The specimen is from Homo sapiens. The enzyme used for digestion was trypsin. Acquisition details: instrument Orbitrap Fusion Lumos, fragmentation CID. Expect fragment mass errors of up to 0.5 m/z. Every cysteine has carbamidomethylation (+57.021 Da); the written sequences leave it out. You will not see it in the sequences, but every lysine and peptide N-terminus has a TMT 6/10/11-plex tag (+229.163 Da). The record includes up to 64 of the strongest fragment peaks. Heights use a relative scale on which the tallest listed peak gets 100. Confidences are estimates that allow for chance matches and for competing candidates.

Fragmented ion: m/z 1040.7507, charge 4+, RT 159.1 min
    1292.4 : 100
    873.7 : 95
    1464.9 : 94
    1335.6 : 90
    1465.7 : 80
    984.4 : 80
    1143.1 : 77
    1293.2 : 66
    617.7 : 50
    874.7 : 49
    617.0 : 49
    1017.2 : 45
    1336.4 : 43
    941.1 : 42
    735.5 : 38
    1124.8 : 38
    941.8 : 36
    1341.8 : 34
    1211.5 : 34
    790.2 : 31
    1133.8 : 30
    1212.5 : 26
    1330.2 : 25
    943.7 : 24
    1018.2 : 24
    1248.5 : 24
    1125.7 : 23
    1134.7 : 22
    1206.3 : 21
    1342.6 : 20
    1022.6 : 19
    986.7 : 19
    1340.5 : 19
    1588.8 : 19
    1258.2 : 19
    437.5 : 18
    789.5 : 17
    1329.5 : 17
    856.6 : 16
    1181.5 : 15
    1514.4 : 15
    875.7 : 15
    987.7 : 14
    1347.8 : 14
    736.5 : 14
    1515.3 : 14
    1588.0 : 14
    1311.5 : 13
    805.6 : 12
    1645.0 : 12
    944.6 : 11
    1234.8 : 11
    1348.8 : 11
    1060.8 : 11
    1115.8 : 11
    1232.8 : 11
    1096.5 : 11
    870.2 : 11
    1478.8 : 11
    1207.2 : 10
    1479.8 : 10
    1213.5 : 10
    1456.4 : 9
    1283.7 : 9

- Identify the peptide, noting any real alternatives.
  CTEDMTEDELREFFSQYGDVMDVFIPKPFR [0.99]

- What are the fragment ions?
  873.7 [y5], 437.5 [y5++], 986.7 [y6], 1133.8 [y7], 1232.8 [y8], 617.0 [y8++], 1347.8 [y9], 1478.8 [y10], 789.5 [y11++], 941.1 [y21+++], 1022.6 [y23+++], 735.5 [b4], 1096.5 [b7], 1211.5 [b8], 1340.5 [b9], 805.6 [b11++], 870.2 [b12++], 943.7 [b13++], 1017.2 [b14++], 1060.8 [b15++], 1124.8 [b16++], 1206.3 [b17++], 1234.8 [b18++], 1292.4 [b19++], 1341.8 [b20++], 1464.9 [b22++], 1514.4 [b23++], 1588.0 [b24++], 1329.5 [b29+++], 856.6 [y5-NH3], 1115.8 [y7-H2O or b16-H2O++], 736.5 [b4 M+1], 874.7 [y5 M+1], 987.7 [y6 M+1], 1134.7 [y7 M+1], 1212.5 [b8 M+1], 1348.8 [y9 M+1], 1479.8 [y10 M+1]